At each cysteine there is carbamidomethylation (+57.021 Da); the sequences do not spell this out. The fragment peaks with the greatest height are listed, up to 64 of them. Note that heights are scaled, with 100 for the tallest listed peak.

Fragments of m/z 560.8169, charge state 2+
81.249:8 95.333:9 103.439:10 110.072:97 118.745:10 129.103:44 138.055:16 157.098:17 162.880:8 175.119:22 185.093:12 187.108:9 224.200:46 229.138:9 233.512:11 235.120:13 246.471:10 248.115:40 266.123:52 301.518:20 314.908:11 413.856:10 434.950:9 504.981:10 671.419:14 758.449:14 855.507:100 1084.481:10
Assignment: GAHPSPLSAKR, probable, 90%
Modifications: none
Matched intensity: 59%
Bonds covered: 4 of 10
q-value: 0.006
Protein's organism: Streptomyces peucetius
Order not shown by the fragments: G1-H3, P6-K10
Annotated peaks: 175.119 y1, 671.419 y6, 758.449 y7, 855.507 y8, 266.123 b3, 248.115 b3-H2O, 157.098 int(PS-CO), 185.093 int(PS), 235.120 int(HP), 110.072 immonium H

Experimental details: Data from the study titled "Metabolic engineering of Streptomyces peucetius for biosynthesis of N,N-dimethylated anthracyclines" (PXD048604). organism=Streptomyces peucetius subsp. caesius. The protease here was trypsin. Fragmentation: HCD; instrument: Q Exactive HF.